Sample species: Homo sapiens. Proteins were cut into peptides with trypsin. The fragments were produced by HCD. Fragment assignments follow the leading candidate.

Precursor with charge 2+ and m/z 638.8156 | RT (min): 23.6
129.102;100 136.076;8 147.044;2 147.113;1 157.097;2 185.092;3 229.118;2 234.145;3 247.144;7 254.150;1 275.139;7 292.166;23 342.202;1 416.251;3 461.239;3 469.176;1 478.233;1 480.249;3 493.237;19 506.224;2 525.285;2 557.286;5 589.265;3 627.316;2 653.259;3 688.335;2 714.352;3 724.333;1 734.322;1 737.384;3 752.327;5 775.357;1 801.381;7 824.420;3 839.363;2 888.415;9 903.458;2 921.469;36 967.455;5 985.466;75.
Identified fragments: 129.102 (y1-H2O); 136.076 (imm(Y)); 147.113 (y1); 157.097 (PS-CO internal); 185.092 (PS internal); 234.145 (y2); 275.139 (b2-NH3); 292.166 (b2); 416.251 (y4-CH4SO); 461.239 (y9-CH4SO²⁺); 469.176 (SSFM(+15.99) internal); 480.249 (y4); 493.237 (y9²⁺); 506.224 (PSSSF internal); 525.285 (y10-CH4SO²⁺); 557.286 (y10²⁺); 627.316 (y5); 653.259 (PSSSFM(+15.99) internal); 714.352 (y6); 737.384 (y7-CH4SO); 801.381 (y7); 824.420 (y8-CH4SO); 888.415 (y8); 921.469 (y9-CH4SO); 967.455 (y9-H2O); 985.466 (y9)
What it could be:
1. YKPSSSFM(+15.99)VSK (prob. 0.99)
Monoisotopic mass: 1275.6169 Da | Intensity explained: 91% | Backbone bonds with an ion: 9 of 10 | Protein match: Cysteine-rich secretory protein LCCL domain-containing 2 (CRISPLD2, Q9H0B8) | Protein positions: 373-383 | Precursor neutral mass: 1275.617 Da | Residues the ladder does not order: M8-V9